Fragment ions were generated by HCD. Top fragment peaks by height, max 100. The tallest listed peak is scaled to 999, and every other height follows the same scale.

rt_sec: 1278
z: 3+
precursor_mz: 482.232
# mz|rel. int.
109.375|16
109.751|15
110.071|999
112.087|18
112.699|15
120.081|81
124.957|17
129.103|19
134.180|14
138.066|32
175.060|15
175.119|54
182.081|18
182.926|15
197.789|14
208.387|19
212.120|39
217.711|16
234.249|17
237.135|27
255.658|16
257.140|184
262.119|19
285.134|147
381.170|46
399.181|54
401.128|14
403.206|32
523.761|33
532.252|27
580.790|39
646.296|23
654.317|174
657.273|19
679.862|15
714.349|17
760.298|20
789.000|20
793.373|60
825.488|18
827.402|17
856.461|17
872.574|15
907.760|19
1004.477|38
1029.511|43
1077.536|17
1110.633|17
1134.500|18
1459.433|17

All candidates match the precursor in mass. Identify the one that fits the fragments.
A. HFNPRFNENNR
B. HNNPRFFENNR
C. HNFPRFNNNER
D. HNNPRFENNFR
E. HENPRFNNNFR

Candidate A. A count of matched b and y ions gives 10 for A, 4 for B, 7 for C, 2 for D and 2 for E.

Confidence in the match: 99%
Interpreted peaks:
mz,ion
175.119,y1
403.206,y3
532.252,y4
646.296,y5
793.373,y6
523.761,y8++
580.790,y9++
654.317,y10++
285.134,b2
399.181,b3
1029.511,y8-NH3
381.170,b3-H2O
257.140,a2
262.119,int. FN
110.071,H immonium
112.087,R-NH3 immonium
120.081,F immonium